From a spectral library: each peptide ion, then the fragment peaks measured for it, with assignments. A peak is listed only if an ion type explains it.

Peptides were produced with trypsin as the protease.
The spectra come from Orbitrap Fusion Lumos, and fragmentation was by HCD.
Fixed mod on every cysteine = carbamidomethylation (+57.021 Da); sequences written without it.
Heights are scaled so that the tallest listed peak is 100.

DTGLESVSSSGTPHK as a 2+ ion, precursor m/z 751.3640
```text
<129.102, 46> <y1-H2O>,
<199.072, 35> <b2-H2O>,
<217.082, 32> <b2>,
<256.093, 100> <b3-H2O>,
<274.104, 46> <b3>,
<359.193, 27> <a4>,
<381.225, 88> <y3>,
<387.188, 27> <b4>,
<713.357, 28> <y7>,
<800.387, 89> <y8>,
<899.461, 35> <y9>,
<986.492, 93> <y10>,
<1097.521, 24> <y11-H2O>,
<1115.535, 68> <y11>
```
Match confidence: 0.99